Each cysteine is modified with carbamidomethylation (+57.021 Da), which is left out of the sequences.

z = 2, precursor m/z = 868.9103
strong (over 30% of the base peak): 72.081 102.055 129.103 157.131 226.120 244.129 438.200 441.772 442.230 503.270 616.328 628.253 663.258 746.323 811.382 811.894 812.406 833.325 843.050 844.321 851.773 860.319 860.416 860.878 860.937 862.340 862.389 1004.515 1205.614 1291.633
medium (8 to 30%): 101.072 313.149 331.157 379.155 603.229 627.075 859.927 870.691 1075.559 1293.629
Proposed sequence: DKSDSEAESTALQEVK, probability 90%
Molecular formula: C70H117N19O32
Monoisotopic mass: 1735.8112 Da
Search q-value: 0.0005
Measured neutral mass: 1735.806 Da
Explained peaks:
72.08,imm(V)
102.06,imm(E)
129.10,y1-H2O
226.12,b2-H2O
244.13,b2
313.15,b3-H2O
331.16,b3
442.23,internal ALQE
746.32,b14(2+)
844.32,b8-H2O
862.34,b8
1004.52,y9
1075.56,y10
1291.63,y12

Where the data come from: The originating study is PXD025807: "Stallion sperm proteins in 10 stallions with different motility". The sample was obtained from Equus caballus. Conditions of this sample: material: spermatozoa; method: reversed-phase UHPLC, positive ESI, Q-TOF, auto MS/MS, label-free. The peptides come from proteins digested with trypsin. Tandem mass spectra were obtained by CID.